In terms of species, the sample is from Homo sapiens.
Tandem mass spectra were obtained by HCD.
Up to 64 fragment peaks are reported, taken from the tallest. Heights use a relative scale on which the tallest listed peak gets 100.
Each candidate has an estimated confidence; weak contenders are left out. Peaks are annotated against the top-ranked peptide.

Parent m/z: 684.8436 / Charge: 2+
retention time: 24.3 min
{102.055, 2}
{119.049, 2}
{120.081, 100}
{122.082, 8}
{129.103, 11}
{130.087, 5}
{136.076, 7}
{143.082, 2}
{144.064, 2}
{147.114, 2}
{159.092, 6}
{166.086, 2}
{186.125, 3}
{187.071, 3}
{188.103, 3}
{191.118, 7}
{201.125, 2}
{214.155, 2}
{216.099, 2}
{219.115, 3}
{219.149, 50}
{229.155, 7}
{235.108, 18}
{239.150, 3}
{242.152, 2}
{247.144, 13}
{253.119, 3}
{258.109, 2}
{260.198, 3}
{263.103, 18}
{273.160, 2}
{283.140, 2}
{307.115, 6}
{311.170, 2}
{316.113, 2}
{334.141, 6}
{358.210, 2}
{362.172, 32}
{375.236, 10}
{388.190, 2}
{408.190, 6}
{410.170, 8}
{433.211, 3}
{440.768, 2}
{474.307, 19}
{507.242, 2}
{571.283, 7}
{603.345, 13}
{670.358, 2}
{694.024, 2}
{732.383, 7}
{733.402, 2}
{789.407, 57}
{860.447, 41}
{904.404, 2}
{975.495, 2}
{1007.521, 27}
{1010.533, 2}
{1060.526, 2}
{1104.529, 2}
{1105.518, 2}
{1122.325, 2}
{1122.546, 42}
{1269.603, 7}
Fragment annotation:
375.24 → y3
474.31 → y4
603.35 → y5
732.38 → y6
789.41 → y7
860.45 → y8
1007.52 → y9
1122.55 → y10
1269.60 → y11
247.14 → b2
362.17 → b3
102.06 → y1-H2O
201.13 → y2-H2O
358.21 → y3-NH3
1104.53 → y10-H2O
1105.52 → y10-NH3
219.15 → a2
187.07 → internal GE
191.12 → internal FA-CO
219.12 → internal FA
235.11 → internal FD-CO
258.11 → internal AGE
263.10 → internal FD
316.11 → internal GEE
334.14 → internal DFA
410.17 → internal FDF
120.08 → imm. F
Call: VFDFAGEEVRVT, 99%
Modified residues: none
Elemental formula: C62H93N15O20
Precursor mass error: +0.4 ppm
Matched intensity: 80%
Cleavages seen: 9 of 11
From protein: Craniofacial development protein 1 (CFDP1, Q9UEE9)
Position in protein: 168-179
Order not fixed by the main ion series: R10-T12